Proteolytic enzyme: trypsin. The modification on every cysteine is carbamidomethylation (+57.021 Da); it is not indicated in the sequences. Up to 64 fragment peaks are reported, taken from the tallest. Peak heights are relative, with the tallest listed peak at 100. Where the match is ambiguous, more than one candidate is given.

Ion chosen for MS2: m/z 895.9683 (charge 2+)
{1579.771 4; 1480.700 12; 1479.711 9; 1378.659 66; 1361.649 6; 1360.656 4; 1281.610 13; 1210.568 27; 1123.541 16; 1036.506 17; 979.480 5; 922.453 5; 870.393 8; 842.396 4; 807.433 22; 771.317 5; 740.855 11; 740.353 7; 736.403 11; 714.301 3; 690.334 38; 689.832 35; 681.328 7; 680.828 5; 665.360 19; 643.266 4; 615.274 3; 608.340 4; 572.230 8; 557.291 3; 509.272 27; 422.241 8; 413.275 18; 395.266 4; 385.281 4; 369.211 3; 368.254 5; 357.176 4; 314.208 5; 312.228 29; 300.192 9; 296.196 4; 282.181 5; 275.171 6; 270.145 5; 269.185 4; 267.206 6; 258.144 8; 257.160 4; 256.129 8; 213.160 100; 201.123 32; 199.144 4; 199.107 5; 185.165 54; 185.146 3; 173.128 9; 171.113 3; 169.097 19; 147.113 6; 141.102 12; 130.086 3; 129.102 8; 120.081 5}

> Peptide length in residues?
A total of 19 residues.

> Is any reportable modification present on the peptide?
No, none.

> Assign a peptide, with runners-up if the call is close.
#1 LVVTPASSGGDAAGVSFQK, 99%

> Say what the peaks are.
- imm(F), 120.081
- y1-H2O, 129.102
- y1-NH3, 130.086
- internal-PA-CO, 141.102
- y1, 147.113
- internal-PA, 169.097
- internal-TP-CO, 171.113
- internal-VT-CO, 173.128
- a2, 185.165
- internal-TP, 199.107
- internal-VV, 199.144
- internal-VT, 201.123
- b2, 213.160
- internal-PAS, 256.129
- y2-H2O, 257.160
- y2-NH3, 258.144
- internal-TPA, 270.145
- y2, 275.171
- internal-VVT-H2O, 282.181
- internal-VVT, 300.192
- b3, 312.228
- internal-TPAS, 357.176
- internal-VTPA, 369.211
- a4, 385.281
- b4-H2O, 395.266
- b4, 413.275
- y3, 422.241
- y4, 509.272
- y5, 608.340
- y6, 665.360
- y15-H2O^2+, 680.828
- y15-H2O^2+ isotope, 681.328
- y15^2+, 689.832
- y15^2+ isotope, 690.334
- y7, 736.403
- y16^2+, 740.353
- y16^2+ isotope, 740.855
- y8, 807.433
- y9, 922.453
- y10, 979.480
- y11, 1036.506
- y12, 1123.541
- y13, 1210.568
- y14, 1281.610
- y15-H2O, 1360.656
- y15-H2O isotope, 1361.649
- y15, 1378.659
- y16, 1479.711

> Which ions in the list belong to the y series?
y1, y2, y3, y4, y5, y6, y7, y8, y9, y10, y11, y12, y13, y14, y15 and y16.

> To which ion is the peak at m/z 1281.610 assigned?
Peak m/z 1281.610 -> y14: the last 14 residues (ASSGGDAAGVSFQK), charge 1+.

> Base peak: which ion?
Assignment for m/z 213.160: b2, i.e. the first 2 residues (LV), charge 1+.